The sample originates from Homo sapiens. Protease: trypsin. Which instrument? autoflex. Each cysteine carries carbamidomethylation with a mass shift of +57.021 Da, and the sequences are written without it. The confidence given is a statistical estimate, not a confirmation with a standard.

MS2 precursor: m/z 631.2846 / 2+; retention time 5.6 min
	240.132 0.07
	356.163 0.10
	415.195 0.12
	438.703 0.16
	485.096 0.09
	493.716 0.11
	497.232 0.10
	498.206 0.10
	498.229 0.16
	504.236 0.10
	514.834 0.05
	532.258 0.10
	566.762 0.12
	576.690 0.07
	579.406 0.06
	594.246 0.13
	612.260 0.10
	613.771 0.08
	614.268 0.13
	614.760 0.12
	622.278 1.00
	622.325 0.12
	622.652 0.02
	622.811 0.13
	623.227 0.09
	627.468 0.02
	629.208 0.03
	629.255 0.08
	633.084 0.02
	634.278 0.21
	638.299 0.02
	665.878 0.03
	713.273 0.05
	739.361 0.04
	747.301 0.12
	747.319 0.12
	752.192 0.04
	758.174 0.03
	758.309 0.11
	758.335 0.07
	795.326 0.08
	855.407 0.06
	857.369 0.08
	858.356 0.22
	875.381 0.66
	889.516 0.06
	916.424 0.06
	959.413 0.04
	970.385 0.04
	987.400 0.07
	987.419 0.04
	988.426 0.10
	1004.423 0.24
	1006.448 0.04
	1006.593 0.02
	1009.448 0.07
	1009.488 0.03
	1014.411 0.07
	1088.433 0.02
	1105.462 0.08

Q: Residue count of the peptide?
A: It has 10 residues.

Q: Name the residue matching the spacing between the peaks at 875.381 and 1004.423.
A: The match is glutamate (E): gap 129.042, residue mass 129.043.

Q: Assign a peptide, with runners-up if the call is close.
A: EKEQNEAEER
Reliability: 99%

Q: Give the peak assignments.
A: 504.24 y4, 747.32 y6, 875.38 y7, 1004.42 y8, 566.76 y9++, 758.34 b6, 415.20 b7++, 857.37 y7-H2O, 858.36 y7-NH3, 987.40 y8-NH3, 493.72 y8-H2O++, 240.13 b2-H2O, 497.23 b4-H2O, 498.23 b4-NH3, 612.26 b5-NH3, 622.28 precursor-H2O++

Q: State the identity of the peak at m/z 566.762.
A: The peak at m/z 566.762 is the ion y9++, which here means the last 9 residues (KEQNEAEER), charge 2+.

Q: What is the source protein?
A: Zinc finger protein 638 (ZNF638, Q14966), residues 1966 to 1975.